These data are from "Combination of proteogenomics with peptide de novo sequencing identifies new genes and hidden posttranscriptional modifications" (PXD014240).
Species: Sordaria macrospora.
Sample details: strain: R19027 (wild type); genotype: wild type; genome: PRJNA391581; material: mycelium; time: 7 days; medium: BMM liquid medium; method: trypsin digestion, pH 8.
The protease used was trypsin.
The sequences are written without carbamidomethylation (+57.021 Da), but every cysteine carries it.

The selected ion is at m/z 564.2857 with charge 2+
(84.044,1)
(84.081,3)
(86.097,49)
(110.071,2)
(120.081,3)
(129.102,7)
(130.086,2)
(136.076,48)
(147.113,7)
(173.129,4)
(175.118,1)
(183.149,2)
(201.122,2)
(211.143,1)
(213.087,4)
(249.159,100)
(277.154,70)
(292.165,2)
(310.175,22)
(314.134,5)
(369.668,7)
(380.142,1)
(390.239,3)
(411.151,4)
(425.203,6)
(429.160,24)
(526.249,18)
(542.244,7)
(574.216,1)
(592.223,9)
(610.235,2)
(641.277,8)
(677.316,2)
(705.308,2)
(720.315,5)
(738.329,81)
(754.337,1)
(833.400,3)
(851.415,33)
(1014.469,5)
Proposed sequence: LYLPDTDYK
Reliability: 0.99
PTMs: none
Calculated monoisotopic mass: 1126.5546 Da
Error: +2.0 ppm
Intensity explained: 94%
Bond coverage: 8 of 8
Source protein: Proteasome subunit beta (SMACR_08650, A0A8S8ZKE0)
Protein's organism: Sordaria macrospora
Observed mass: 1126.557 Da
What each peak is:
(84.044,1) [unknown]
(84.081,3) [imm K-NH3]
(86.097,49) [imm L/I]
(110.071,2) [unknown]
(120.081,3) [unknown]
(129.102,7) [y1-H2O]
(130.086,2) [y1-NH3]
(136.076,48) [imm Y]
(147.113,7) [y1]
(173.129,4) [unknown]
(175.118,1) [unknown]
(183.149,2) [int(LP-CO)]
(201.122,2) [unknown]
(211.143,1) [int(LP)]
(213.087,4) [int(PD)]
(249.159,100) [a2]
(277.154,70) [b2]
(292.165,2) [y2-H2O]
(310.175,22) [y2]
(314.134,5) [int(PDT)]
(369.668,7) [y6(2+)]
(380.142,1) [int(TDY)]
(390.239,3) [b3]
(411.151,4) [unknown]
(425.203,6) [y3]
(429.160,24) [int(PDTD)]
(526.249,18) [y4]
(542.244,7) [unknown]
(574.216,1) [unknown]
(592.223,9) [int(PDTDY)]
(610.235,2) [unknown]
(641.277,8) [y5]
(677.316,2) [unknown]
(705.308,2) [unknown]
(720.315,5) [y6-H2O]
(738.329,81) [y6]
(754.337,1) [unknown]
(833.400,3) [y7-H2O]
(851.415,33) [y7]
(1014.469,5) [y8]